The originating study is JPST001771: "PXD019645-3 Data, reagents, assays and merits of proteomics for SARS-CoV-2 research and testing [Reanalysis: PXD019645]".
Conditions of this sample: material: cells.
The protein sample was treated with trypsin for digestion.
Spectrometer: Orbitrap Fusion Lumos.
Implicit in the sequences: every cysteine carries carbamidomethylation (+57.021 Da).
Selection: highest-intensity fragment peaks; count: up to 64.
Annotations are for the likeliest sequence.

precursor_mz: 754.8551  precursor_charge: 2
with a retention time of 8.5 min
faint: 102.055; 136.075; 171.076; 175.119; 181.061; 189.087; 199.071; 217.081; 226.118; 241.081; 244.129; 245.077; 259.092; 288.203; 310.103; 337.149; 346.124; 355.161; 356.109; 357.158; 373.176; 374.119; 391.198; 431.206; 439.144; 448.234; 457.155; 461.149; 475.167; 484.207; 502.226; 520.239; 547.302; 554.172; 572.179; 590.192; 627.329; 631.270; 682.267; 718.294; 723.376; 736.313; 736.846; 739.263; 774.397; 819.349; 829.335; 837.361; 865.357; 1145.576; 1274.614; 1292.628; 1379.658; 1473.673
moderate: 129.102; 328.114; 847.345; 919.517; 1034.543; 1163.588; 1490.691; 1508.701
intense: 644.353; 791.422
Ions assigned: 644.353 = y5, 791.422 = y6, 1508.701 = prec, 919.517 = y7, 1034.543 = y8, 847.345 = b7-H2O, 1163.588 = y9, 328.114 = b3-H2O, 865.357 = b7, 199.071 = b2-H2O, 102.055 = a1, 175.119 = y1, 1379.658 = y11, 448.234 = y3, 244.129 = int(DK), 217.081 = b2, 1292.628 = y10, 346.124 = b3, 241.081 = int(EE-H2O), 259.092 = int(EE), 627.329 = y5-NH3, 356.109 = int(EED-H2O), 547.302 = y4, 189.087 = a2, 431.206 = y3-NH3, 1145.576 = y9-H2O, 774.397 = y6-NH3, 457.155 = b4-H2O, 590.192 = b5, 357.158 = int(PVC), 718.294 = b6, 1274.614 = y10-H2O, 374.119 = int(EED), 288.203 = y2, 837.361 = a7, 461.149 = int(SEED), 520.239 = int(EDKF), 475.167 = b4, 572.179 = b5-H2O, 391.198 = int(DKF), 245.077 = int(ED)
Candidates, best first:
1. ESEEDKFPVCIR	0.99
PTMs: only the fixed ones
Monoisotopic mass: 1507.6977 Da
Precursor error: -1.4 ppm
Intensity explained: 82%
Cleavages seen: 11 of 11
Measured neutral mass: 1507.696 Da
Order not shown by the fragments: none